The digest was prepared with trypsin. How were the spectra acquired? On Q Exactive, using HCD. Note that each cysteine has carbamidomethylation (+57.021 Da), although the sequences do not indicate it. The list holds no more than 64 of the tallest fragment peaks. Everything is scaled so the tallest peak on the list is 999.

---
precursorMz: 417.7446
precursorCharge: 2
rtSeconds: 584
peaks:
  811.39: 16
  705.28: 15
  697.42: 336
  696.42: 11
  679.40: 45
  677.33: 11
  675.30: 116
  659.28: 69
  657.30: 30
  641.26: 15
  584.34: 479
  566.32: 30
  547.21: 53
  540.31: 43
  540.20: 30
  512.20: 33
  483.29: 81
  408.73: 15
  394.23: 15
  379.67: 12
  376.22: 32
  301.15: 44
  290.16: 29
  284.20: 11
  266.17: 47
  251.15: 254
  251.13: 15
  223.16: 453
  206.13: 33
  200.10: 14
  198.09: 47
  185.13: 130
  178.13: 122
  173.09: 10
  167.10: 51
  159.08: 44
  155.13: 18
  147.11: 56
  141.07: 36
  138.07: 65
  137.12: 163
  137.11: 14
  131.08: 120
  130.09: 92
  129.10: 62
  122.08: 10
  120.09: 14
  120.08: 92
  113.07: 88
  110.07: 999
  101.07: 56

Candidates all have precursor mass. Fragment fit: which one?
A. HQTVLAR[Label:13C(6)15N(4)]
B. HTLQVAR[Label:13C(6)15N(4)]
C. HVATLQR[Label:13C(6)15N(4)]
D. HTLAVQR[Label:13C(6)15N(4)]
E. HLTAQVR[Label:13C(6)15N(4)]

E, namely HLTAQVR[Label:13C(6)15N(4)]. b and y ions that find a matching peak: 3 for A, 4 for B, 2 for C, 3 for D and 6 for E.

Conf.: 0.99
Peak labels:
| m/z | ion |
|---|---|
| 101.07 | imm. Q |
| 110.07 | imm. H |
| 173.09 | TA internal |
| 185.13 | y1 |
| 200.10 | AQ internal |
| 223.16 | a2 |
| 251.15 | b2 |
| 284.20 | y2 |
| 301.15 | TAQ internal |
| 408.73 | parent-18(2+) |
| 483.29 | y4 |
| 584.34 | y5 |
| 697.42 | y6 |